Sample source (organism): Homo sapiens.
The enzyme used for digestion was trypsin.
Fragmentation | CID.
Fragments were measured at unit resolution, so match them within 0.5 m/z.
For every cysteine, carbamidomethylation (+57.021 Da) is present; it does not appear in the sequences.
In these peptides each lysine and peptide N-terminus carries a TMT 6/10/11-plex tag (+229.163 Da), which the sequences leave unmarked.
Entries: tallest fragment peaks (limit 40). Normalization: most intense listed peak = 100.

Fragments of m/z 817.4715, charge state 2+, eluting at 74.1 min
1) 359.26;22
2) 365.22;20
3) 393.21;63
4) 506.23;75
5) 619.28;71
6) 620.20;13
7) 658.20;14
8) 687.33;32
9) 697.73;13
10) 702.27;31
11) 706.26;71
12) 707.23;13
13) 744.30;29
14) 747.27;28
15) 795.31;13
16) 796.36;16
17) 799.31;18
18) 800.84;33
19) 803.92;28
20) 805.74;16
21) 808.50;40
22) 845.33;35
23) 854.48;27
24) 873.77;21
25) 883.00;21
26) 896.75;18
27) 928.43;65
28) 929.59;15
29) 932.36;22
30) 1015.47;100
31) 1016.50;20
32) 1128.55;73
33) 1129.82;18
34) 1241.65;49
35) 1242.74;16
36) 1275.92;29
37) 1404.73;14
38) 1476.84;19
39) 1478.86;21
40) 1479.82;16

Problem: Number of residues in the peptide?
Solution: It has 12 residues.

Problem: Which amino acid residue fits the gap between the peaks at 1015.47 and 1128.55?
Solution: The peaks are 113.08 apart, matching leucine or isoleucine (L/I) with residue mass 113.08.

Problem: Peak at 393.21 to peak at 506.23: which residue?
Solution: Here the gap is 113.02, a match for leucine or isoleucine (L/I) with its residue mass of 113.08.

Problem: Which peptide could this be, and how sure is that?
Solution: YLLSPETIEALR, 0.99

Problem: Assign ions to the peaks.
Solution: 359.26 -> y3, 365.22 -> a1, 393.21 -> b1, 506.23 -> b2, 619.28 -> b3, 620.20 -> b3 13C, 702.27 -> y6, 706.26 -> b4, 707.23 -> b4 13C, 808.50 -> precursor-18^2+, 928.43 -> y8, 929.59 -> y8 13C, 932.36 -> b6, 1015.47 -> y9, 1016.50 -> y9 13C, 1128.55 -> y10, 1241.65 -> y11, 1242.74 -> y11 13C

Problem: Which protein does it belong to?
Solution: High affinity cGMP-specific 3',5'-cyclic phosphodiesterase 9A (PDE9A, O76083), residues 246 to 257.

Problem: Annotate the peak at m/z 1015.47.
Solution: Ion: y9. m/z: 1015.47. Corresponds to the last 9 residues (SPETIEALR), charge 1+.